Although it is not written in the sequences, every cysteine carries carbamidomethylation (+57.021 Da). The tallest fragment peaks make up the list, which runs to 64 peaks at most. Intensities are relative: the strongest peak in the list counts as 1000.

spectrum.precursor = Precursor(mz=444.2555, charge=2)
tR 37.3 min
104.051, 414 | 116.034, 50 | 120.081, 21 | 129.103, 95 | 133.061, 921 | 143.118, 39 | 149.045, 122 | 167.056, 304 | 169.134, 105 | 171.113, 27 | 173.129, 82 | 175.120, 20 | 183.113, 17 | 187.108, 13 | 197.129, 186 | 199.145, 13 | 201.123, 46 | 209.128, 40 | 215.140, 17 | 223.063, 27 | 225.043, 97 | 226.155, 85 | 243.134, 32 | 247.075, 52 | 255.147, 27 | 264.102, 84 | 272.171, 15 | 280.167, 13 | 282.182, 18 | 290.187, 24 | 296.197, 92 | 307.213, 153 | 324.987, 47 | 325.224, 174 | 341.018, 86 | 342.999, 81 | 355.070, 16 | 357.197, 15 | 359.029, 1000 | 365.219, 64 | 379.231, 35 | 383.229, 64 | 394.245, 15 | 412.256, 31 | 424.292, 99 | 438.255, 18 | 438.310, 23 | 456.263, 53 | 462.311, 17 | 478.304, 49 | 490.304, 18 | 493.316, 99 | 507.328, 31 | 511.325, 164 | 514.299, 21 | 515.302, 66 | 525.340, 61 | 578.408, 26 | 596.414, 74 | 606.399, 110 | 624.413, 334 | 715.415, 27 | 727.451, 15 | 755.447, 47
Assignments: 133.061 [y1] | 264.102 [y2] | 226.155 [b2] | 325.224 [b3] | 424.292 [b4] | 511.325 [b5] | 624.413 [b6] | 755.447 [b7] | 116.034 [y1-NH3] | 247.075 [y2-NH3] | 209.128 [b2-NH3] | 307.213 [b3-H2O] | 493.316 [b5-H2O] | 606.399 [b6-H2O] | 596.414 [a6] | 727.451 [a7] | 169.134 [int. PV-CO] | 173.129 [int. SI-CO] | 183.113 [int. SI-H2O] | 187.108 [int. VS] | 197.129 [int. PV] | 199.145 [int. VV] | 201.123 [int. SI] | 296.197 [int. PVV] | 383.229 [int. PVVS] | 104.051 [imm(M)]
ID: KPVVSIMN (almost certain)
Chemical formula: C39H70N10O11S; Calculated mass: 886.4946 Da; Precursor mass error: +2.1 ppm; Bonds covered: 6 of 7; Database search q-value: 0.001; Neutral mass: 886.496 Da; Order taken from the database: K1-P2

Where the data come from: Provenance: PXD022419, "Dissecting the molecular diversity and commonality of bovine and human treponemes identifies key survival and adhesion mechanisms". The sample: material: cell pellet. The proteins had been digested by trypsin. Instrument | Q Exactive.